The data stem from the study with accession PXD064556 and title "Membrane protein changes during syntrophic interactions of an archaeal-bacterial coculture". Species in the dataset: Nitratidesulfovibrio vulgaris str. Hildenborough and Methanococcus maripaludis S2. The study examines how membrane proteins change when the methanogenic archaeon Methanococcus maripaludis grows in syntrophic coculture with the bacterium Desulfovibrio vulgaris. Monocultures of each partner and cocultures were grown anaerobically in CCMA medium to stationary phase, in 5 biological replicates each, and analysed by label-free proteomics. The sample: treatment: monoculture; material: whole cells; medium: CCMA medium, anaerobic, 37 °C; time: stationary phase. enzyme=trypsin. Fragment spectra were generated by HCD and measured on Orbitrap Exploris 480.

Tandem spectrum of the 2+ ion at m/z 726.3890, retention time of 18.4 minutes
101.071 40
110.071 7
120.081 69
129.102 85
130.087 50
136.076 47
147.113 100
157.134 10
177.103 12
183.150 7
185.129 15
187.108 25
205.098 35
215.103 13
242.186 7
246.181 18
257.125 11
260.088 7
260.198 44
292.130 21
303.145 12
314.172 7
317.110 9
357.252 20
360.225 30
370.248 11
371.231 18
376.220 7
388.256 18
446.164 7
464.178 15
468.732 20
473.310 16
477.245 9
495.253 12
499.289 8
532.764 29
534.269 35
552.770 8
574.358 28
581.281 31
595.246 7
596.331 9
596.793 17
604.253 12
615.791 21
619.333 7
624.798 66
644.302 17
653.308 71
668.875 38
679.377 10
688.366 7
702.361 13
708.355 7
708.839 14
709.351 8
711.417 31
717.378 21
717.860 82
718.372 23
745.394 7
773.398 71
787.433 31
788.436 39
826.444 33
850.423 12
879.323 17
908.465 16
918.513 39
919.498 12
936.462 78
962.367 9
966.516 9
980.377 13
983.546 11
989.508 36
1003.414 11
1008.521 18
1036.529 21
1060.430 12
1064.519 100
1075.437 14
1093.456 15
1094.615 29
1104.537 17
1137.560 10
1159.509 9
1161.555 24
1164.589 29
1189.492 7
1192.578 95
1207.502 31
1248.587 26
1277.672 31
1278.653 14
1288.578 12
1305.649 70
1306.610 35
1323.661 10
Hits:
#1 DVYRPAAYQQLK: 99%
PTMs: none
Molecular formula: C66H102N18O19
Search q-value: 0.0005
Taxon: Methanococcus maripaludis
Observed mass: 1450.763 Da
Order not shown by the fragments: Y3-R4, P5-A6
Interpreted peaks:
imm Q: 101.07
y1-H2O: 129.10
y1-NH3: 130.09
imm Y: 136.08
y1: 147.11
a2: 187.11
b2: 215.10
y2-H2O: 242.19
int QQ: 257.13
y2: 260.20
int YQ: 292.13
y3-H2O: 370.25
y3-NH3: 371.23
y3: 388.26
b8^2: 468.73
y4-NH3: 499.29
b9^2: 532.76
b4: 534.27
b10^2: 596.79
y11^2: 668.88
y5: 679.38
b6: 702.36
precursor-H2O^2: 717.38
b7: 773.40
a8: 908.47
y8: 918.51
b8: 936.46
a9: 1036.53
b9: 1064.52
a10: 1164.59
b10: 1192.58